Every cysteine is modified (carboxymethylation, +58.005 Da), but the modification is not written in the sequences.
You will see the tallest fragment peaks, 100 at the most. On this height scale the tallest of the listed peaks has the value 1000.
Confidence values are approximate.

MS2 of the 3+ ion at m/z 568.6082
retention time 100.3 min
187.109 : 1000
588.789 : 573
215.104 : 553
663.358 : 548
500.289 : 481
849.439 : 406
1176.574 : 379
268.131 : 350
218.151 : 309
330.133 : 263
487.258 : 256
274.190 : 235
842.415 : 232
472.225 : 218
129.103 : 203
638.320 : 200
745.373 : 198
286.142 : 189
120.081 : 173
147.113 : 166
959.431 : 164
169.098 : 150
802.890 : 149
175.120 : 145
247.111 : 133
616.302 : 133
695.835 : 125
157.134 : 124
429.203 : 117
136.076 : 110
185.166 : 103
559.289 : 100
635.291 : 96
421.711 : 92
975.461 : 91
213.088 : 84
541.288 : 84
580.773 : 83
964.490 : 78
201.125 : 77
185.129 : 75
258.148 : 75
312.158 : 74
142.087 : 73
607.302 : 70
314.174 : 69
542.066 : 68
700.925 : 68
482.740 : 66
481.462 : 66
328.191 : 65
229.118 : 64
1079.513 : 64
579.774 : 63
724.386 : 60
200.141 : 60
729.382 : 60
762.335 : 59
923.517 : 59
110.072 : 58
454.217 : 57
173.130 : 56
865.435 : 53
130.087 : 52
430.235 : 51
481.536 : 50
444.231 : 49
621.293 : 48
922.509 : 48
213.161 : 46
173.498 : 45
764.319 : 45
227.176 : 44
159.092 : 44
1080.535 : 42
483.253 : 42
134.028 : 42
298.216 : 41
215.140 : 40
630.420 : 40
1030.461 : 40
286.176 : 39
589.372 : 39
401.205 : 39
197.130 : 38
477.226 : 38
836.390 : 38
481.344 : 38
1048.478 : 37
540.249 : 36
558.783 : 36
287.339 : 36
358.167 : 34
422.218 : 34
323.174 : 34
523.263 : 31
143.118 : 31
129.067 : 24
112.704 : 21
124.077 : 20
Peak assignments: 147.113 (y1), 218.151 (y2), 430.235 (y4), 487.258 (y5), 616.302 (y6), 729.382 (y7), 422.218 (y8++), 1079.513 (y10), 540.249 (y10++), 1176.574 (y11), 588.789 (y11++), 638.320 (y12++), 695.835 (y13++), 745.373 (y14++), 802.890 (y15++), 215.104 (b2), 314.174 (b3), 429.203 (b4), 762.335 (b7), 975.461 (b9), 129.103 (y1-H2O), 130.087 (y1-NH3), 200.141 (y2-H2O), 201.125 (y2-NH3), 579.774 (y11-H2O++), 607.302 (b6-H2O), 187.109 (a2), 286.176 (a3), 401.205 (a4), 312.158 (int DVP), 330.133 (int DVD)
Match: VDVDVPDVNIEGPDAK + a sodium ion in place of a proton (+21.982 Da) (site open)
Est. probability: 0.90
Neutral mass: 1702.803 Da

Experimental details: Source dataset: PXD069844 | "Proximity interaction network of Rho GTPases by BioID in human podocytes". This sample is of Homo sapiens origin. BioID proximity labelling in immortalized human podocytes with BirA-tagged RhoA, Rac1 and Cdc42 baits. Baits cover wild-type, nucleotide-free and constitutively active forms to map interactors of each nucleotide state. Proteins were proteolysed with trypsin. The mass spectrometer was Orbitrap Fusion.